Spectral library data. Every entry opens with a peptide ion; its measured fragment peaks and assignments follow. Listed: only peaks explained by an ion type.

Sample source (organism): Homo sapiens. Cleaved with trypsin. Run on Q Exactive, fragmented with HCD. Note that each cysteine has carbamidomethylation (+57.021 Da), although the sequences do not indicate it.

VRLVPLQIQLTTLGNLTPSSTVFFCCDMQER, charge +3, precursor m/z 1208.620
(175.119 15%) [y1+], (185.092 11%) [int PS], (215.138 9%) [int LT], (242.150 12%) [int LQ], (285.155 10%) [int LGN], (339.202 19%) [int PLQ]
(386.202 8%) [int TLGN], (432.218 8%) [y3+], (440.333 8%) [a4+], (452.285 7%) [int PLQI], (468.328 63%) [b4+], (472.239 8%) [int PSSTV]
(524.337 10%) [b9++], (563.260 24%) [y4+], (580.343 12%) [int PLQIQ], (580.879 13%) [b10++], (631.400 8%) [b11++], (672.920 18%) [b12-H2O++]
(678.285 8%) [y5+], (678.465 9%) [b6+], (693.427 8%) [int PLQIQL], (729.461 10%) [b13-H2O++], (806.524 26%) [b7+], (823.998 8%) [b15++]
(838.317 19%) [y6+], (880.541 28%) [b16++], (881.043 39%) [b16++ iso1], (882.361 21%) [y14++], (882.861 30%) [y14++ iso1], (891.611 9%) [a8+]
(919.607 24%) [b8+], (922.556 11%) [b17-NH3++], (923.054 14%) [b17-NH3++ iso1], (931.065 12%) [b17++], (998.346 43%) [y7+], (1047.666 29%) [b9+]
(1132.755 7%) [a10+], (1145.415 58%) [y8+], (1160.751 26%) [b10+], (1261.799 22%) [b11+], (1292.485 90%) [y9+], (1362.844 14%) [b12+]
(1391.552 20%) [y10+], (1475.927 18%) [b13+], (1492.597 12%) [y11+], (1493.603 12%) [y11+ iso1], (1532.944 14%) [b14+], (1579.625 13%) [y12+]
(1647.002 9%) [b15+], (1648.002 9%) [b15+ iso1], (1732.079 7%) [a16+], (1760.079 10%) [b16+], (1763.717 100%) [y14+], (1861.127 27%) [b17+]
(1864.765 15%) [y15+], (1865.766 23%) [y15+ iso1]
P(correct): 0.99

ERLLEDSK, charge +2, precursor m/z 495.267
(101.108 3%) [imm. K], (102.055 2%) [a1+], (129.102 46%) [y1-H2O+], (130.086 16%) [y1-NH3+], (147.113 27%) [y1+], (216.134 12%) [y2-H2O+]
(217.118 3%) [y2-NH3+], (234.145 69%) [y2+], (269.124 6%) [b2-NH3+], (286.151 4%) [b2+], (349.170 6%) [y3+], (382.208 4%) [b3-NH3+]
(399.234 2%) [b3+], (430.745 5%) [y7++], (478.213 4%) [y4+], (484.323 2%) [a4+], (486.261 13%) [p-H2O++], (512.319 6%) [b4+]
(591.294 2%) [y5+], (613.367 3%) [a5+], (623.350 2%) [b5-H2O+], (641.361 14%) [b5+], (704.383 2%) [y6+], (738.376 7%) [b6-H2O+]
(756.387 100%) [b6+], (815.424 4%) [a7+], (825.408 4%) [b7-H2O+], (843.419 14%) [b7+]
P(correct): 0.99